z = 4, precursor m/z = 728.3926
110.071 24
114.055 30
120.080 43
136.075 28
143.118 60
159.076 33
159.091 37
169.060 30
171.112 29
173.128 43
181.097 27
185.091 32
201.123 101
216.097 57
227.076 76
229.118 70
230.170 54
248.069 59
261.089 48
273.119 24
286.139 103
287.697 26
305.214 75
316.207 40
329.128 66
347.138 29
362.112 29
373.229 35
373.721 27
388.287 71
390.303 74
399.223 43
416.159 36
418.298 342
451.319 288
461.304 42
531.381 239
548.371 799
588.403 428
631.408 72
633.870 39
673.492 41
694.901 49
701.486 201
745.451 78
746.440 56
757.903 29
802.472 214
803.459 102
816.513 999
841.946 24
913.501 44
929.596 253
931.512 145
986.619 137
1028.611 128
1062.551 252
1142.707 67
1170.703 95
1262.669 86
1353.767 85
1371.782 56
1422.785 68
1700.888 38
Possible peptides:
- (tmtpro)-IIGIDLGTTNSC(cam)VSIMEGNT(-h2o)PK(tmtpro) | 0.90
Chemical formula: C113[13C]14H214N28[15N]4O40S2
Precursor mass error: -2.6 ppm
Intensity explained: 82%
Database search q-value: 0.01
Precursor neutral mass: 2909.541 Da
Stretches of unproven order: T8-V13, S14-I15
Peak annotations: 143.118: internal IG-CO, 159.076: internal GT, 171.112: internal IG, 173.128: internal SI-CO, 181.097: internal T(-h2o)P, 201.123: internal SI, 216.097: internal TN, 229.118: internal ID, 248.069: internal SC(cam), 261.089: internal ME, 286.139: internal GID, 305.214: intact tag, 316.207: y3(2+), 329.128: internal SC(cam)V-H2O, 347.138: internal SC(cam)V, 362.112: internal NSC(cam), 373.229: y4(2+), 390.303: a1, 399.223: internal IGID, 418.298: b1, 451.319: y1, 531.381: b2, 548.371: y2, 588.403: b3, 631.408: y3, 673.492: a4, 701.486: b4, 745.451: y4, 802.472: y5, 816.513: b5, 913.501: y6-H2O, 929.596: b6, 931.512: y6, 986.619: b7, 1062.551: y7, 1170.703: b9-H2O, 1262.669: y9, 1371.782: b11-H2O

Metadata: Digested with trypsin. The mass spectrometer was Orbitrap Exploris 480. The software merged each recognised isotope cluster into one peak at charge 1.